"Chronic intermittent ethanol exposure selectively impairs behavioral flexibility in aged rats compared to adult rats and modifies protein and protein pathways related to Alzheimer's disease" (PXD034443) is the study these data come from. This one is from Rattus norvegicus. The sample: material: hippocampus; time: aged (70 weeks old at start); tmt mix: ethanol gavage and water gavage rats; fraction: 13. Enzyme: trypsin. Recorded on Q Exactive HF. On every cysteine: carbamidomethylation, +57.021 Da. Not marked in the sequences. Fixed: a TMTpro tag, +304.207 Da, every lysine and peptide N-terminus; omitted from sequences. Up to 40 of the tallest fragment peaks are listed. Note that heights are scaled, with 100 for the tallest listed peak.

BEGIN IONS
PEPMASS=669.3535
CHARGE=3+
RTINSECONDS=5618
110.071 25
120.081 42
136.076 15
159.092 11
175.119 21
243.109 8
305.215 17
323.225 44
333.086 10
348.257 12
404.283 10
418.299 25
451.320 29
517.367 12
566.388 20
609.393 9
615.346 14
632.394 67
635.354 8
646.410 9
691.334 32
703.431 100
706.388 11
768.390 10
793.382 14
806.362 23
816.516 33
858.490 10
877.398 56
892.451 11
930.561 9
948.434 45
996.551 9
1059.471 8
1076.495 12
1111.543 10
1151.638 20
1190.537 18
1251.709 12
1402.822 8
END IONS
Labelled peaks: 175.119 (y1+), 691.334 (y5+), 806.362 (y6+), 877.398 (y7+), 948.434 (y8+), 1076.495 (y9+), 1190.537 (y10+), 418.299 (b1+), 517.367 (b2+), 632.394 (b3+), 703.431 (b4+), 816.516 (b5+), 930.561 (b6+), 1059.471 (y9-NH3+), 243.109 (int. NQ), 159.092 (imm W), 305.215 (cleaved tag)
Match: IVDAINQAADCWGIR (0.99)
Modified residues: only the fixed ones
Theoretical neutral mass: 2005.0376 Da
Source protein: Stomatin-like protein 2, mitochondrial (Stoml2, Q4FZT0)
Protein positions: 157-171
Neutral mass: 2005.039 Da
Peptide ends: one end was not made by the enzyme